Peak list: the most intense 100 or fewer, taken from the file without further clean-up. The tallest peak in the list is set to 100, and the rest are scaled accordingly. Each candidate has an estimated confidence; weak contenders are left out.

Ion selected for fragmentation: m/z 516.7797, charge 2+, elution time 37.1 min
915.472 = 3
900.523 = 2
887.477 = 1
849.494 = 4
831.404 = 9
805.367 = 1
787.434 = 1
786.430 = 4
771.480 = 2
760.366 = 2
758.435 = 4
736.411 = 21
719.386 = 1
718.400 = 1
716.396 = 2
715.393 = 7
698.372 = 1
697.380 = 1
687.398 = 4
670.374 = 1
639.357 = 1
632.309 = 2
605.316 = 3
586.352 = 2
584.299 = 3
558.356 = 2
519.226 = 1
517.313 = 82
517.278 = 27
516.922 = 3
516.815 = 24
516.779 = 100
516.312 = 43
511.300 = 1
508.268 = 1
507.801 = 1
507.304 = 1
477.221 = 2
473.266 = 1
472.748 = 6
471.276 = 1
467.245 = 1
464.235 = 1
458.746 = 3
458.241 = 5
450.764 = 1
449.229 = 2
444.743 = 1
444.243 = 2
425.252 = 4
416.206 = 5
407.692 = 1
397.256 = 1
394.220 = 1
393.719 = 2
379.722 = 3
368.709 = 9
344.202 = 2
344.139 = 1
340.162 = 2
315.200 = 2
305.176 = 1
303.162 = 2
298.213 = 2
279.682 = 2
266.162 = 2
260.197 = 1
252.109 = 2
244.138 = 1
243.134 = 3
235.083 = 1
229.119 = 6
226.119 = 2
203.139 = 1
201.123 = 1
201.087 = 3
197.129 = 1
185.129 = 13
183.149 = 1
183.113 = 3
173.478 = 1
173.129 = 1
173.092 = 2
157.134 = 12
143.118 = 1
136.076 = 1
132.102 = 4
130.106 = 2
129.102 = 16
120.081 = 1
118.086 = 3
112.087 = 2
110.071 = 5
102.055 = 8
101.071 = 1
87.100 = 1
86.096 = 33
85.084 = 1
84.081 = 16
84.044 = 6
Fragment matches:
118.086: y1 +V
473.266: b4
586.352: b5 +L
715.393: b6 +E
786.430: b7 +A
393.719: b7 2+
915.472: b8 +E
458.241: b8 2+
229.119: y2-H2O
697.380: b6-H2O
698.372: b6-NH3
558.356: a5
687.398: a6
758.435: a7
887.477: a8
508.268: precursor-NH3 2+
516.779: precursor 2+
84.044: E-H2O immonium
84.081: K-NH3 immonium
86.096: L/I immonium
102.055: E immonium
112.087: R-NH3 immonium
85.084: K-NH3 immonium iso1
87.100: L/I immonium iso1
394.220: b7 2+ iso1
458.746: b8 2+ iso1
517.278: precursor 2+ iso1
716.396: b6 iso1
787.434: b7 iso1
Putative IDs:
1) RMKGLEAEV | 99%
Modifications: none; Elemental formula: C43H77N13O14S; Precursor mass error: +1.4 ppm; Explained intensity: 42%; Backbone bonds with an ion: 5 of 8; Source protein: 1-phosphatidylinositol 4,5-bisphosphate phosphodiesterase beta-2 (PLCB2, Q00722); Position in protein: 1130-1138; Measured neutral mass: 1031.545 Da; Stretches of unproven order: R1-G4

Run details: Origin (species): Homo sapiens. Sample conditions: run type: fraction series; strain: SK-N-MC expressing HLA-A*02:01; material: cells; health: Ewing sarcoma; treatment: interferon gamma; dose: 100 IU/mL; time: 24 h; extract: HLA class I peptides (bb7.2 immunoprecipitation); fraction: 6. Take into account that no protease digestion was applied to these peptides. MS2 spectra: HCD, acquired on Orbitrap Fusion.